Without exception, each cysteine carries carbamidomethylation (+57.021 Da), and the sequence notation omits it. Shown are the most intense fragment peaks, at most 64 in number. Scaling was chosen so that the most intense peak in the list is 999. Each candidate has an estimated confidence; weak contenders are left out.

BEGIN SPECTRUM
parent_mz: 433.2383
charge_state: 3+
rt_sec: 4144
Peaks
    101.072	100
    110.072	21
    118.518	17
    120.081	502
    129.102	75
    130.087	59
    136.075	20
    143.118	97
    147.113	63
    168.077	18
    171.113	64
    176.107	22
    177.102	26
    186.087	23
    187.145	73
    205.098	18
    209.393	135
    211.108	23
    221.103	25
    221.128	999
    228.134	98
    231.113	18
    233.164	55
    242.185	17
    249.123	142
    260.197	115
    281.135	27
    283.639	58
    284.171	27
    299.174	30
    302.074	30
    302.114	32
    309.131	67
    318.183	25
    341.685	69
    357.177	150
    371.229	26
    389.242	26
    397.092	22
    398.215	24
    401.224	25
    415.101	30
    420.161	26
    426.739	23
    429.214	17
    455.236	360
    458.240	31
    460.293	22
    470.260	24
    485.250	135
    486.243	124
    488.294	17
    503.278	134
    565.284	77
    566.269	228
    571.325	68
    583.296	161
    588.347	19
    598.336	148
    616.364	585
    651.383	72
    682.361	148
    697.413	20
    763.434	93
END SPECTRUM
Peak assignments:
120.081 → Imm-F
455.236 → y5
566.269 → y6-NH3
583.296 → y6
598.336 → b6-H2O
682.361 → y7
485.250 → b5-H2O
486.243 → b5-NH3
101.072 → a1
129.102 → y1-H2O
341.685 → y7^2+
309.131 → internal GGGH
147.113 → y1
130.087 → y1-NH3
283.639 → y6-NH3^2+
299.174 → b3
284.171 → y2
318.183 → internal GLF
398.215 → y4
186.087 → b2
426.739 → y9^2+
110.072 → Imm-H
697.413 → b7-H2O
168.077 → b2-H2O
429.214 → b4-NH3
Suggested sequence: QGLFGIVQGGGHK [99%]
Modifications: none
Calculated monoisotopic mass: 1296.6939 Da
Explained intensity: 42%
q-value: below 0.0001
Source protein: Queuine tRNA-ribosyltransferase (tgt, A0A3Q8CJZ6)
Residues: 186-198
Organism: Liquorilactobacillus hordei
Neutral mass: 1296.693 Da
Residues the ladder does not order: Q1-G2, G5-I6

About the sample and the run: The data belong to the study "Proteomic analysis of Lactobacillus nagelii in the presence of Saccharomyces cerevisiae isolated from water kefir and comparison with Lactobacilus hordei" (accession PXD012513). The sample: organism: Liquorilactobacillus hordei; strain: TMW 1.1822; material: whole culture cells; treatment: none (single culture); time: 10 hour; medium: water kefir medium. The protease used was trypsin. For these measurements the instrument was Q Exactive HF and fragmentation was done by HCD.